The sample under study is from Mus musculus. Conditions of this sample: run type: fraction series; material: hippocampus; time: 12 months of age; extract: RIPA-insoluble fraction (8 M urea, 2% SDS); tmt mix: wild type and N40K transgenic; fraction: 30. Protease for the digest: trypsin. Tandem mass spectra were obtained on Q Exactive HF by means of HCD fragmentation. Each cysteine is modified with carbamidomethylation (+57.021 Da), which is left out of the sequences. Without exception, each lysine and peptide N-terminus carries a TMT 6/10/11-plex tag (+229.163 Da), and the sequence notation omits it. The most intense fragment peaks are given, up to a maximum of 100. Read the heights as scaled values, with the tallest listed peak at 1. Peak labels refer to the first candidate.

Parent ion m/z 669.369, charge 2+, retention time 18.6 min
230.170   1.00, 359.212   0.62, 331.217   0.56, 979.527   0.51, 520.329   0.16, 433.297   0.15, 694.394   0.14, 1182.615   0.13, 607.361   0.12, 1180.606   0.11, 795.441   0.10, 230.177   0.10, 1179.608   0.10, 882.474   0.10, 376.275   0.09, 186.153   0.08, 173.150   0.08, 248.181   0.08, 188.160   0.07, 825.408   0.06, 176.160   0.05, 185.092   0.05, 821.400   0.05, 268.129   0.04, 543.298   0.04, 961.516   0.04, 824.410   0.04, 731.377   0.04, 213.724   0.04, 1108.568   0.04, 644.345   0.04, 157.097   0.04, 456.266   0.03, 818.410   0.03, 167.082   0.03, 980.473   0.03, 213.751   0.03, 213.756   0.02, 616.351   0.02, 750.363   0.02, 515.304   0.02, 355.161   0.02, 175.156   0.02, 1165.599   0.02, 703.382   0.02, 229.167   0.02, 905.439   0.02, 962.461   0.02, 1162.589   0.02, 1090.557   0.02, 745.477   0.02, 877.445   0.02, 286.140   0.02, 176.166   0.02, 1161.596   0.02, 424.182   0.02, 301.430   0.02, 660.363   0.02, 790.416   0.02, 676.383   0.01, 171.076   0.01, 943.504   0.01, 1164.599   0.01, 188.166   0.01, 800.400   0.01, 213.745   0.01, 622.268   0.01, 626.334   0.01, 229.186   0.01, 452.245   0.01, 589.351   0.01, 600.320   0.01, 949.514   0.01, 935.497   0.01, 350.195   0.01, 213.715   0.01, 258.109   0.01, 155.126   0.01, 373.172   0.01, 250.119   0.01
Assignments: {"376.28": "y1", "433.30": "y2", "520.33": "y3", "607.36": "y4", "694.39": "y5", "795.44": "y6", "882.47": "y7", "979.53": "y8", "359.21": "b1", "456.27": "b2", "543.30": "b3", "644.35": "b4", "731.38": "b5", "818.41": "b6", "905.44": "b7", "962.46": "b8", "589.35": "y4-18", "676.38": "y5-18", "961.52": "y8-18", "626.33": "b4-18", "800.40": "b6-18", "331.22": "a1", "515.30": "a3", "616.35": "a4", "703.38": "a5", "790.42": "a6", "877.45": "a7", "660.36": "parent-18(2+)", "157.10": "int PS-28", "167.08": "int PS-18", "185.09": "int PS", "268.13": "int PST-18", "286.14": "int PST", "373.17": "int PSTS", "230.17": "intact tag"}
Candidate sequences: {"EPSTSSSGK": 0.99}
Modified residues: only the fixed ones
Chemical formula: C50[13C]8H98N12[15N]2O21
Explained intensity: 73%
Backbone bonds with an ion: 8 of 8
From protein: SH3 and multiple ankyrin repeat domains protein 2 (Shank2, Q80Z38)
Protein's organism: Mus musculus
Stretches of unproven order: none